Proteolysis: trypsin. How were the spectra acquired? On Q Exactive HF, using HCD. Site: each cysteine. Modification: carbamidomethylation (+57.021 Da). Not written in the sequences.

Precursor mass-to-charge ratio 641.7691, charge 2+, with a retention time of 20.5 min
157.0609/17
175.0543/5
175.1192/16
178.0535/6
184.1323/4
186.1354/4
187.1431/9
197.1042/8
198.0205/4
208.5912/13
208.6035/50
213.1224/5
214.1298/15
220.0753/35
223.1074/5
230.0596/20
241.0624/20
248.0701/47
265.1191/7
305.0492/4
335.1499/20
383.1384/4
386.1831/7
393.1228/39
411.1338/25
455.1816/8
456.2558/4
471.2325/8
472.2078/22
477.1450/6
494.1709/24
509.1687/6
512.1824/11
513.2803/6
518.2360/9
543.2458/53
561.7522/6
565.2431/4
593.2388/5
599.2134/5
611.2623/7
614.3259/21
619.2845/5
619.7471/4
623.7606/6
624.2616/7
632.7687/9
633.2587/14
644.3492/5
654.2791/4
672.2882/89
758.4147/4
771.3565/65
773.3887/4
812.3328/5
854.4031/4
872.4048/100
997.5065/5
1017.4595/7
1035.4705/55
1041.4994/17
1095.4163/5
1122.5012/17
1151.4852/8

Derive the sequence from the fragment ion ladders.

The neutral mass of the precursor (m/z 641.7691, 2+) is 1281.524 Da.

y ions, from the C-terminus, starting at water plus a proton (19.018):
y1 175.1192: +156.1014 = R
y2 335.1499: +160.0307 = C(+57.02)
y3 472.2078: +137.0579 = H
y4 543.2458: +71.0380 = A
y5 672.2882: +129.0424 = E
y6 771.3565: +99.0683 = V
y7 872.4048: +101.0483 = T
y8 1035.4705: +163.0657 = Y
y9 1122.5012: +87.0307 = S
From the last y ion to the whole peptide (MH+): 160.03 = C(+57.02)

From a start of one proton (1.007), the b ions read from the N-terminal end:
b2 248.0701: +247.0628 = a gap that may be C(+57.02) + S (this step gives no order)
b3 411.1338: +163.0637 = Y
b4 512.1824: +101.0486 = T

Peptide matched to the spectrum: CSYTVEAHCR, computed mass 1281.523 Da.

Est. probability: 99%
What each peak is:
872.4048	y7
672.2882	y5
771.3565	y6
1035.4705	y8
543.2458	y4
248.0701	b2
393.1228	b3-H2O
220.0753	a2
411.1338	b3
494.1709	b4-H2O
472.2078	y3
335.1499	y2
230.0596	b2-H2O
1122.5012	y9
175.1192	y1
633.2587	prec-NH3++
512.1824	b4
518.2360	y8++
632.7687	prec-H2O++
455.1816	y3-NH3
265.1191	int. YT
386.1831	y6++
1017.4595	y8-H2O
561.7522	y9++
593.2388	b5-H2O
654.2791	y5-H2O
383.1384	a3